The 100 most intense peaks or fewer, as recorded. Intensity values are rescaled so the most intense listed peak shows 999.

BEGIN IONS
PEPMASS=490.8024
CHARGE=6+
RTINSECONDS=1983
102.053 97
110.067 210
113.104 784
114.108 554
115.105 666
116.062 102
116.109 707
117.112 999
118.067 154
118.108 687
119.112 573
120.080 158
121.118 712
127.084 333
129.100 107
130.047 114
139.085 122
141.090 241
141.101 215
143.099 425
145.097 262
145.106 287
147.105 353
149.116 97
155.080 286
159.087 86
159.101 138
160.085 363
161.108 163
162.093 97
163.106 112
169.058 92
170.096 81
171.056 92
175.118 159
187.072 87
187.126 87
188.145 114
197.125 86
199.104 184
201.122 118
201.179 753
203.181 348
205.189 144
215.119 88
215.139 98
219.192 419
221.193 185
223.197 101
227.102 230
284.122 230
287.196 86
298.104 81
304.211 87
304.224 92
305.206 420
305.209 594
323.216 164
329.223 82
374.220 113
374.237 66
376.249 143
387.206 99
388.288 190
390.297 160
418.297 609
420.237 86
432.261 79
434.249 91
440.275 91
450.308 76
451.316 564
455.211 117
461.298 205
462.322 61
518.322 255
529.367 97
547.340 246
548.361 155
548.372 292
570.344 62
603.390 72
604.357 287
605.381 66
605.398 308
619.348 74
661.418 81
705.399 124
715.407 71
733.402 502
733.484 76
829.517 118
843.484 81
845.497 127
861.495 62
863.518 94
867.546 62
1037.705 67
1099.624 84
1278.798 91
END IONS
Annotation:
451.316,y1
548.372,y2
605.398,y3
1037.705,y4
418.297,b1
547.340,b2
604.357,b3
733.402,b4
1278.798,b6
715.407,b4-18
390.297,a1
113.104,reporter
114.108,reporter
115.105,reporter
116.109,reporter
117.112,reporter
118.108,reporter
119.112,reporter
121.118,reporter
Candidate peptides:
- (itraq8)-IEGELK(itraq8)GPELDLK(itraq8)GPK(itraq8) (prob. 0.99)
Molecular formula: C105[13C]28H227N31[15N]4O37
Theoretical neutral mass: 2938.7778 Da
Bonds covered: 9 of 15
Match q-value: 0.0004
From protein: AHNAK nucleoprotein (Ahnak, E9Q616)
Protein positions: 2321-2336
Measured neutral mass: 2938.771 Da
Order not fixed by the main ion series: L5-K6, G7-L12

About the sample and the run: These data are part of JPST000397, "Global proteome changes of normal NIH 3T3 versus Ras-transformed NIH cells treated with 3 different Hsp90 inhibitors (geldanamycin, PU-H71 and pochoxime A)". The sample material stems from Mus musculus. Conditions of this sample: material: cultured fibroblast cells; time: 24 h treatment; medium: DMEM with 10% fetal bovine serum; mixed in run: normal NIH-3T3 and Ras-transformed NIH-3T3 cells treated with vehicle (DMSO), geldanamycin, PU-H71 or pochoxime A. The digest was prepared with trypsin. For these measurements the instrument was TripleTOF 5600.